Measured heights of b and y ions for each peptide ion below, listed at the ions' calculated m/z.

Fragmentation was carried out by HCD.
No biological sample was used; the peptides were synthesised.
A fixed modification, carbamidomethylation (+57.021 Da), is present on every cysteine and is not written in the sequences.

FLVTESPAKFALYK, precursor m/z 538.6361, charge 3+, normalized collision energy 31
147.113 11 y1
261.160 34 b2
310.176 13 y2
423.260 3 y3
469.279 13 y8++
494.297 3 y4
512.795 27 y9++
577.316 12 y10++
627.840 59 y11++
641.366 6 y5
677.374 100 y12++
733.916 15 y13++
769.461 3 y6
840.498 3 y7
937.551 29 y8
1024.583 13 y9
1153.625 10 y10
1254.673 5 y11

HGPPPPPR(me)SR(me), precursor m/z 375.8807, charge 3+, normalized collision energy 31
189.135 7 y1
195.088 68 b2
243.627 3 b5++
276.167 2 y2
292.140 5 b3
320.698 10 y5++
369.224 55 y6++
389.193 13 b4
417.751 100 y7++
466.277 42 y8++
494.788 67 y9++
543.336 4 y4
640.389 15 y5
737.442 39 y6
834.494 24 y7

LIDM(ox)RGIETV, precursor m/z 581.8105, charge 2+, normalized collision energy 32
118.086 28 y1
219.134 65 y2
227.175 31 b2
342.202 6 b3
348.177 3 y3
351.684 4 b6++
408.226 3 b7++
472.747 9 b8++
523.271 4 b9++
525.268 2 y9++
645.339 3 b5
674.383 8 y6
702.360 14 b6
815.444 33 b7
821.419 26 y7
936.445 100 y8
944.487 58 b8
1045.535 11 b9
1049.530 18 y9

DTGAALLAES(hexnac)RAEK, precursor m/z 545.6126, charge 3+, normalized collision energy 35
147.113 26 y1
217.082 100 b2
274.103 51 b3
345.140 32 b4
347.193 6 y3
416.178 32 b5
503.294 5 y4
529.262 4 b6
793.405 13 y5
922.448 24 y6
993.485 56 y7
1106.569 35 y8

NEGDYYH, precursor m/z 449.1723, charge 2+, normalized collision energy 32
156.077 100 y1
244.093 8 b2
319.140 43 y2
482.203 16 y3
597.230 7 y4
654.252 21 y5
783.294 3 y6

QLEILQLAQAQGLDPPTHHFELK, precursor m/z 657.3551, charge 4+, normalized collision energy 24
147.113 4 y1
225.127 3 y5+++
242.150 9 b2
260.197 6 y2
371.193 5 b3
484.277 12 b4
506.928 3 y13+++
530.607 4 y14+++
536.308 1 y4
553.293 100 y9++
573.293 6 y15+++
596.972 4 y16+++
597.361 16 b5
610.807 9 y10++
634.667 2 y17+++
667.349 4 y11++
673.367 3 y5
677.353 1 y18+++
695.859 60 y12++
715.048 3 y19+++
725.419 46 b6
759.889 37 y13++
795.407 59 y14++
810.426 2 y6
838.503 20 b7
859.436 45 y15++
894.955 26 y16++
909.540 10 b8
951.497 9 y17++
1008.526 2 y8
1015.526 1 y18++
1037.599 4 b9
1105.579 31 y9
1220.606 3 y10

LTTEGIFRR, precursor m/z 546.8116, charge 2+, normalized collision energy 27
175.119 79 y1
215.139 39 b2
324.701 100 y5++
439.746 59 y7++
445.229 8 b4
478.288 7 y3
490.270 42 y8++
648.394 22 y5
777.437 6 y6
918.504 51 b8

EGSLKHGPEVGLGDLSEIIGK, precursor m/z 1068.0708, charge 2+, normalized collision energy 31
147.113 19 y1
204.134 47 y2
317.218 44 y3
430.302 27 y4
559.345 16 y5
652.341 15 b6
688.844 19 b14++
709.363 15 b7
742.404 11 y15++
745.386 29 b15++
759.461 20 y7
788.902 29 b16++
810.933 27 y16++
853.423 100 b17++
909.965 46 b18++
931.509 23 y9
935.458 12 b9
966.507 30 b19++
1034.526 16 b10
1091.548 13 b11
1101.615 28 y11
1204.632 15 b12
1376.680 24 b14
1426.779 18 y14
1483.800 53 y15
1620.859 49 y16
1705.839 16 b17
1818.923 18 b18

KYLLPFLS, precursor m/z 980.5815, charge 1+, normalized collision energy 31
219.134 4 y2
292.166 7 b2
366.202 3 y3
405.250 22 b3
463.255 60 y4
518.334 100 b4
576.339 19 y5
762.455 17 b6
875.539 27 b7

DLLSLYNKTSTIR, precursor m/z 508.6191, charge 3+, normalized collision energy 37
175.119 33 y1
229.118 70 b2
288.203 7 y2
342.202 3 b3
353.216 7 y6++
389.251 10 y3
410.238 20 y7++
476.283 40 y4
491.769 37 y8++
548.311 23 y9++
577.330 100 y5
591.828 47 y10++
648.370 27 y11++
705.425 53 y6
819.468 90 y7
982.532 67 y8
1095.616 10 y9
1182.648 7 y10

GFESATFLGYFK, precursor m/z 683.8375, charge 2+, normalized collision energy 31
147.113 17 y1
205.097 100 b2
294.181 37 y2
334.140 22 b3
421.172 8 b4
438.237 2 y7++
457.245 19 y3
492.209 5 b5
514.266 69 y4
593.257 3 b6
627.350 44 y5
774.419 45 y6
875.466 78 y7
946.503 46 y8
1033.535 84 y9
1162.578 41 y10

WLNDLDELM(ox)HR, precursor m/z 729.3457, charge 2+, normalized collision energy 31
175.119 21 y1
300.171 44 b2
312.178 24 y2
408.687 1 y6++
414.214 10 b3
459.213 20 y3
465.229 6 y7++
522.743 5 y8++
529.241 18 b4
572.297 23 y4
579.764 31 y9++
636.306 25 y10++
701.340 35 y5
757.352 1 b6
816.367 69 y6
929.451 39 y7
1044.478 32 y8
1158.521 100 y9
1271.605 16 y10
1283.573 3 b10

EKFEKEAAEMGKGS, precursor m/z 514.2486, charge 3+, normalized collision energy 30
106.050 12 y1
163.071 15 y2
258.145 11 b2
291.166 17 y3
340.158 3 y7++
348.188 58 y4
396.200 3 b6++
405.213 15 b3
431.719 4 b7++
467.237 12 b8++
479.228 86 y5
504.245 31 y10++
531.759 2 b9++
534.256 15 b4
568.766 19 y11++
597.279 2 b10++
608.271 44 y6
642.300 100 y12++
662.351 3 b5
679.308 33 y7
706.348 5 y13++
718.348 3 b13++
750.345 20 y8
879.388 11 y9
933.468 2 b8
1007.483 4 y10